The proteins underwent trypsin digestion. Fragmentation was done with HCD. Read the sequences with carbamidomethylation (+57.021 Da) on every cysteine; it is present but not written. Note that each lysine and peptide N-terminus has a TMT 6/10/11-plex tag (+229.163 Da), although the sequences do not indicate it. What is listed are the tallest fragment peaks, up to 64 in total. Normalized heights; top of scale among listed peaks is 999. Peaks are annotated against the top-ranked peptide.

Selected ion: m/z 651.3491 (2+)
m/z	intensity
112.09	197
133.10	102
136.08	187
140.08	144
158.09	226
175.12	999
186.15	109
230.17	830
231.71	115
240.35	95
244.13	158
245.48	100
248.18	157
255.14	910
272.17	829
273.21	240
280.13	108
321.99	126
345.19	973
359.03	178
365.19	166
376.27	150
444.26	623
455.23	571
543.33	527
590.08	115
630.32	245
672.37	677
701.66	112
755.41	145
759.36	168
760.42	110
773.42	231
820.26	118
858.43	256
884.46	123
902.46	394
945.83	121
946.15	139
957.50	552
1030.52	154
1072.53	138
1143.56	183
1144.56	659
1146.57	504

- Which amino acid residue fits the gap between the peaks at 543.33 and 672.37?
  The spacing of 129.04 matches glutamate (E), whose residue mass is 129.04.

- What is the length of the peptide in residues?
  A total of 9 residues.

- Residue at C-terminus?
  The residue is arginine (R).

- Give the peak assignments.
  112.09,Imm-R-NH3
158.09,y1-NH3
175.12,y1
230.17,tag ion
255.14,y2-NH3
272.17,y2
345.19,b1
444.26,b2
543.33,b3
630.32,y5
672.37,b4
755.41,b5-H2O
759.36,y6
773.42,b5
858.43,y7
884.46,b6-H2O
902.46,b6
957.50,y8
1030.52,b7

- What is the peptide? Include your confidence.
  DVVETEQPR
How sure: 0.99